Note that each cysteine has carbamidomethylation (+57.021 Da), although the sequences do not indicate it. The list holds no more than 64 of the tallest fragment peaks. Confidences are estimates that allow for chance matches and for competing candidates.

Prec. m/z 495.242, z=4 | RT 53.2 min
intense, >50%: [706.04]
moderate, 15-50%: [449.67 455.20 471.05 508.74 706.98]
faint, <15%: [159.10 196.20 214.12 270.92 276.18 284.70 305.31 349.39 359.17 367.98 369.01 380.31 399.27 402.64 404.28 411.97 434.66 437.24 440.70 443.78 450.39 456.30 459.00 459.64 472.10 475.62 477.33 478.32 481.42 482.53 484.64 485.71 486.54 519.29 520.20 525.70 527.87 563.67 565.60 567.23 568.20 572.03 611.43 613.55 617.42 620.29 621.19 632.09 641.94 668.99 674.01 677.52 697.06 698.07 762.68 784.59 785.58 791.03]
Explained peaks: 404.28 = y3 +AWK | 519.29 = y4 +D | 620.29 = y10 2+ | 677.52 = y11 2+ +N | 706.04 = y12 2+ +G | 762.68 = y13 2+ +L | 214.12 = b2 +RG | 455.20 = b5 +PSG | 568.20 = b6 +L | 617.42 = b12 2+ | 674.01 = b13 2+ +L | 697.06 = y12-H2O 2+ | 437.24 = b5-H2O | 159.10 = Imm-W | 456.30 = b5 iso1 | 520.20 = y4 iso1
Candidate: RGPSGLGNNVNELIDAWK with a calcium ion in place of two protons (+37.947 Da) (unlocalised)
Estimated confidence: 0.90
Next best: none
Protein's organism: Trypanosoma brucei; Precursor neutral mass: 1976.939 Da

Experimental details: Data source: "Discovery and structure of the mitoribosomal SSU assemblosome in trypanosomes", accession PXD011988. The sample derives from Trypanosoma brucei brucei TREU927. The sample: strain: TREU927; material: affinity-purified mitoribosomal small subunit assembly intermediate. Protease used: trypsin. The instrument used was LTQ Orbitrap Elite. The fragment scans are low resolution (about ±0.5 m/z).